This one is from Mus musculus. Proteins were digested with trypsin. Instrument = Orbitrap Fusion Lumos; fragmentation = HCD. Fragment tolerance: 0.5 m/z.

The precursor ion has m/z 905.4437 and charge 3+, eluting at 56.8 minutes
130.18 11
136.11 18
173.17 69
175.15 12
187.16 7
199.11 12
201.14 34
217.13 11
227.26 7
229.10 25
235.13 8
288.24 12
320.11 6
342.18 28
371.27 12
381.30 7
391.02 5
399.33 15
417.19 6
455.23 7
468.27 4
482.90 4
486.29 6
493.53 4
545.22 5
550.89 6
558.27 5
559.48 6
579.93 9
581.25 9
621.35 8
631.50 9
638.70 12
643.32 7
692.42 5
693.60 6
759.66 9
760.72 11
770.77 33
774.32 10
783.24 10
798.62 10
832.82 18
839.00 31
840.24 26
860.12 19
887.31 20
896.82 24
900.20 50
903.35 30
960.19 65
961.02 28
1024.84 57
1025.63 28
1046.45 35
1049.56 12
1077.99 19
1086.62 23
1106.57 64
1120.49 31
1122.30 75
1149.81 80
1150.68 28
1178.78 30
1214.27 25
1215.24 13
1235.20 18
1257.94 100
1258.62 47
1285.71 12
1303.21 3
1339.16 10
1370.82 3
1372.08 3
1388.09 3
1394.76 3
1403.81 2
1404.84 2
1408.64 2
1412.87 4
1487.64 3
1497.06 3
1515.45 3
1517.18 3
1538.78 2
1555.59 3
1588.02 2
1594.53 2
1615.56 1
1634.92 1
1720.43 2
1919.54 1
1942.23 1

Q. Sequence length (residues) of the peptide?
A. Residues: 23.

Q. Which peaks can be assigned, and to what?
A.
* 545.22 = y4
* 581.25 = y9^2
* 638.70 = y10^2
* 1403.81 = y11
* 860.12 = y14^2
* 903.35 = y15^2
* 960.19 = y16^2
* 1024.84 = y17^2
* 1149.81 = y19^2
* 1214.27 = y20^2
* 1257.94 = y21^2
* 839.00 = y21^3
* 201.14 = b2
* 288.24 = b3
* 417.19 = b4
* 455.23 = b8^2
* 130.18 = y1-17
* 1258.62 = y10-17
* 693.60 = y11-18^2
* 486.29 = b5-18
* 896.82 = b16-18^2
* 173.17 = a2
* 832.82 = b15-18^2 or y21-18^3
* 136.11 = Y immonium
* 1404.84 = y11 iso1

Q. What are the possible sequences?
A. SLSESYELSSDLQDKQVEMLERK
Confidence: 99%

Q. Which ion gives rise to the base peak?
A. Identity of m/z 1257.94: y21^2 - the last 21 residues (SESYELSSDLQDKQVEMLERK), charge 2+.

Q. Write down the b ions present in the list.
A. b2, b3, b4 and b8.

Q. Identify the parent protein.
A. IQ motif and SEC7 domain-containing protein 1 (Iqsec1, Q8R0S2), residues 104 to 126.